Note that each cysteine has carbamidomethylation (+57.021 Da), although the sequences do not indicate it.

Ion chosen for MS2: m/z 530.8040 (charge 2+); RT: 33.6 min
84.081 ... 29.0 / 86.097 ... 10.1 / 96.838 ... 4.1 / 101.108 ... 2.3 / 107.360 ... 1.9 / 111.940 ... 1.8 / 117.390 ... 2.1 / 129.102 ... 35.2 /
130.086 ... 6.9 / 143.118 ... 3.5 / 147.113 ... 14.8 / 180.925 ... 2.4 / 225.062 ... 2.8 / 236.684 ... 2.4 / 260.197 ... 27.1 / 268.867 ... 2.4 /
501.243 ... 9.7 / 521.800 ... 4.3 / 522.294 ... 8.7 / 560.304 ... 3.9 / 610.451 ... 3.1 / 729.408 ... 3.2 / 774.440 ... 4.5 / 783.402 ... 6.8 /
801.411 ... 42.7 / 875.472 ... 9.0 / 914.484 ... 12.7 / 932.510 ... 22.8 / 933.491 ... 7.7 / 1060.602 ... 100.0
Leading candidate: KGTTLQGDLK
Confidence: 99%
Formula: C45H81N13O16 | Error: +1.0 ppm | Intensity explained: 88% | Bonds covered: 6 of 9 | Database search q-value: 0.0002 | Measured neutral mass: 1059.593 Da | Order not shown by the fragments: T4-L5, Q6-D8
Identified fragments: 84.08 Imm-K-NH3; 86.10 Imm-L/I; 101.11 a1; 129.10 y1-H2O; 130.09 y1-NH3; 147.11 y1; 260.20 y2; 521.80 precursor-H2O^2; 522.29 precursor-NH3^2; 560.30 y5; 774.44 y7; 783.40 b8-H2O; 801.41 b8; 875.47 y8; 914.48 b9; 932.51 y9; 1060.60 precursor

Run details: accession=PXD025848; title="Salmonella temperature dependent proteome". Sample origin: Salmonella enterica subsp. enterica serovar Typhimurium str. 14028S. The sample: strain: 14028s (NCTC 12023); genotype: wild type; material: whole cell lysate; treatment: growth temperature 20 °C; medium: LB medium. Digest: trypsin. Measurements were performed with Q Exactive as the instrument.